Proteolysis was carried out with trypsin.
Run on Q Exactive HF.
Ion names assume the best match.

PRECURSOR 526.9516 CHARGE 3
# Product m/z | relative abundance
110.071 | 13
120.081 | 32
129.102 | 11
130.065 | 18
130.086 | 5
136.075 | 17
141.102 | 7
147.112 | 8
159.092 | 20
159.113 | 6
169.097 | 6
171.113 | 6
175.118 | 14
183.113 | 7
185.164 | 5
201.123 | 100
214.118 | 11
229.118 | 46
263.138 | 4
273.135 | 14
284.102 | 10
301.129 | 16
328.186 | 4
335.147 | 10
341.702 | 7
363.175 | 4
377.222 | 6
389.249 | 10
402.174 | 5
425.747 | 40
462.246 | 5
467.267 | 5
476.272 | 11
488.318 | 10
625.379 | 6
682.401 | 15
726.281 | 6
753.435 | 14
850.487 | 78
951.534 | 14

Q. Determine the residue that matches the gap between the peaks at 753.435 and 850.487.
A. The distance between the peaks is 97.052, which fits the residue mass of proline (P), 97.053.

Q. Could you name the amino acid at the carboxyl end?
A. R, arginine.

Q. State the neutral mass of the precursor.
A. That works out to 1577.833 Da: (m/z − 1.00728) × 3.

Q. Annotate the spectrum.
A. 175.118 is y(1) +R, 389.249 is y(3) +LT, 488.318 is y(4) +V, 625.379 is y(5) +H, 682.401 is y(6) +G, 341.702 is y(6)^2, 753.435 is y(7) +A, 377.222 is y(7)^2, 850.487 is y(8) +P, 425.747 is y(8)^2, 951.534 is y(9) +T, 476.272 is y(9)^2, 229.118 is b(2) +DL, 328.186 is b(3) +V, 467.267 is y(9)-18^2, 201.123 is a(2), 141.102 is PA-28 internal, 169.097 is PA internal, 214.118 is VN internal, 273.135 is NW-28 internal, 301.129 is NW internal, 363.175 is PAGH internal, 402.174 is NWT internal, 462.246 is PAGHV internal, 110.071 is immonium H, 159.092 is immonium W

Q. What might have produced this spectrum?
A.
#1 DLVNWTPAGHVLTR [high, 99%]